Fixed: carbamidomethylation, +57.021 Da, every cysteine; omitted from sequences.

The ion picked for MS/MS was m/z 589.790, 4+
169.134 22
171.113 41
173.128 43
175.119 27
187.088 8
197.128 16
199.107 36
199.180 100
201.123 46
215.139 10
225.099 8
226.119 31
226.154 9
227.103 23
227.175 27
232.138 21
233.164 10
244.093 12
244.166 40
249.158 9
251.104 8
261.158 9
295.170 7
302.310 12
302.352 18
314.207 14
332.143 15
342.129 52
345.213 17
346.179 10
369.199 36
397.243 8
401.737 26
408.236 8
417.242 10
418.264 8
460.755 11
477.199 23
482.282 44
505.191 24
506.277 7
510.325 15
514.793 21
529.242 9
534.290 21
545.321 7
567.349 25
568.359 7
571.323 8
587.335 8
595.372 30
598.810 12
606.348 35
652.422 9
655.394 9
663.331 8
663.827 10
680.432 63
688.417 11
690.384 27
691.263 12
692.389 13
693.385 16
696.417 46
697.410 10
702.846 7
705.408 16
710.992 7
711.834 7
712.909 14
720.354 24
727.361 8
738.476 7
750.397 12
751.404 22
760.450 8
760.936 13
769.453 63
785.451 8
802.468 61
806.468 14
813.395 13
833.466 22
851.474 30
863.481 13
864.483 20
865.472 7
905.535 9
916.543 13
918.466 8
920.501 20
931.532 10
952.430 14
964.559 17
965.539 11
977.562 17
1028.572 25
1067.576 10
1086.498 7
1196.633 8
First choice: LLPEDYWNEEFSHTIIHGR, almost certain, 99%
Modifications: none | Explained intensity: 32% | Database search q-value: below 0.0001
Assignments:
175.119,y1
232.138,y2
369.199,y3
482.282,y4
595.372,y5
696.417,y6
833.466,y7
417.242,y7 2+
920.501,y8
460.755,y8 2+
1067.576,y9
534.290,y9 2+
1196.633,y10
598.810,y10 2+
663.331,y11 2+
720.354,y12 2+
813.395,y13 2+
952.430,y15 2+
227.175,b2
408.236,y7-H2O 2+
711.834,y12-NH3 2+
199.180,a2
342.129,internal-PED
505.191,internal-PEDY
663.827,y11 2+ iso1
Likely interfering peptide: TVLLYMLPAR, charge 2, m/z 588.85; its peaks: b2 201.123, b3 314.207, y5 587.335, y6 750.397, y7 863.481, b8 931.532

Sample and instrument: Taxonomy: Giardia duodenalis assemblage B. The sample: strain: WBC6; material: trophozoites; genotype: wild type (untransfected); medium: modified TYI-S-33. Digest: trypsin. These are HCD spectra acquired on Q Exactive HF.